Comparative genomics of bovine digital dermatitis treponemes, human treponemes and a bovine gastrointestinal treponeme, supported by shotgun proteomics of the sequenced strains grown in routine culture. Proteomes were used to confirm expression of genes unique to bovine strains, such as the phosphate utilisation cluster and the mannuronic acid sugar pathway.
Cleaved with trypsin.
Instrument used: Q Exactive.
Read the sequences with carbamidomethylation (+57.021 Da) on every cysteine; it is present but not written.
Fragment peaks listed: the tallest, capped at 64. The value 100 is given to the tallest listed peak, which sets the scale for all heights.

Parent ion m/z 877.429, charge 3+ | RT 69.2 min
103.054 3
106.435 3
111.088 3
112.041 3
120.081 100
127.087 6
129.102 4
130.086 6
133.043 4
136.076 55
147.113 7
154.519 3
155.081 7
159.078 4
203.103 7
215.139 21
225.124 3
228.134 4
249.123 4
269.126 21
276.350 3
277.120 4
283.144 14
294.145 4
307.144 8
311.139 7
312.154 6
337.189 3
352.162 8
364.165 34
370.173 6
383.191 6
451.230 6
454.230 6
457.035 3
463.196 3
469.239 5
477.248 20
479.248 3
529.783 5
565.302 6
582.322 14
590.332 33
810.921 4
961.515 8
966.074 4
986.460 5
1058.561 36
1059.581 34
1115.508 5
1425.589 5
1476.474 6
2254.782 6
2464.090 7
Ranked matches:
1. EISAAGPSCIFYFEPGNTVLIGCK	very likely
PTMs: only the fixed ones
Theoretical neutral mass: 2629.2556 Da
Explained intensity: 78%
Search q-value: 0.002
From protein: Lipoprotein (TPE_1551, S6A431)
Neutral mass: 2629.265 Da
Fragment ions:
103.054 3 n/a
106.435 3 n/a
111.088 3 n/a
112.041 3 n/a
120.081 100 F immonium
127.087 6 int GP-CO
129.102 4 y1-H2O
130.086 6 y1-NH3
133.043 4 C(cam) immonium
136.076 55 Y immonium
147.113 7 y1
154.519 3 n/a
155.081 7 int GP
159.078 4 int SA
203.103 7 n/a
215.139 21 a2
225.124 3 b2-H2O
228.134 4 n/a
249.123 4 int FE-CO
269.126 21 int PGN
276.350 3 n/a
277.120 4 int FE
283.144 14 int FY-CO
294.145 4 n/a
307.144 8 y2
311.139 7 int FY
312.154 6 b3-H2O
337.189 3 n/a
352.162 8 n/a
364.165 34 y3
370.173 6 int PGNT
383.191 6 b4-H2O
451.230 6 n/a
454.230 6 b5-H2O
457.035 3 n/a
463.196 3 n/a
469.239 5 int PGNTV
477.248 20 y4
479.248 3 n/a
529.783 5 y10²⁺
565.302 6 n/a
582.322 14 int PGNTVL
590.332 33 y5
810.921 4 n/a
961.515 8 y9
966.074 4 n/a
986.460 5 b10
1058.561 36 y10
1059.581 34 n/a
1115.508 5 b11-H2O
1425.589 5 n/a
1476.474 6 n/a
2254.782 6 n/a
2464.090 7 n/a